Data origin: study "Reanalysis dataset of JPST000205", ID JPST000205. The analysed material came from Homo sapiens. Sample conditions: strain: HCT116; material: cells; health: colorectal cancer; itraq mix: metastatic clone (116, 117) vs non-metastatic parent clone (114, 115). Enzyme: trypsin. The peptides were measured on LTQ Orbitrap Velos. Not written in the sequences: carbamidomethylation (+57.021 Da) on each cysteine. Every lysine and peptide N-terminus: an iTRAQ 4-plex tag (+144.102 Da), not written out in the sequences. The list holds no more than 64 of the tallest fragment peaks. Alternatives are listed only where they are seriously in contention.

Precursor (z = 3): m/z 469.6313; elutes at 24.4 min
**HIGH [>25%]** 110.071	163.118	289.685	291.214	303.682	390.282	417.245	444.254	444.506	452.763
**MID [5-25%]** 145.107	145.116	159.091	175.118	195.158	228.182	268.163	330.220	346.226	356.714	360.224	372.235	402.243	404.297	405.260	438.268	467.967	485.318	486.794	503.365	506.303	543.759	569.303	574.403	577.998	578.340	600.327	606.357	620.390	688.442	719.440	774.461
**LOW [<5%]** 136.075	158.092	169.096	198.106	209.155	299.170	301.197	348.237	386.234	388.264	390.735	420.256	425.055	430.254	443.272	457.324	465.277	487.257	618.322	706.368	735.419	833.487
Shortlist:
  RHPALNAIVK, 99%
Elemental formula: C58[13C]6H111N19[15N]2O14; Error: -2.9 ppm; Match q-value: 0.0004; Species: Homo sapiens; Stretches of unproven order: R1-H2
Fragment ions:
444.25	b7-NH3++
291.21	y1
417.25	b6++
390.28	y2
110.07	imm. H
303.68	b4++
452.76	b7++
503.37	y3
360.22	b5++
574.40	y4
606.36	b4
438.27	b2
688.44	y5
268.16	b3++
719.44	b5
299.17	internal ALN
420.26	b2-H2O
833.49	b6
169.10	internal PA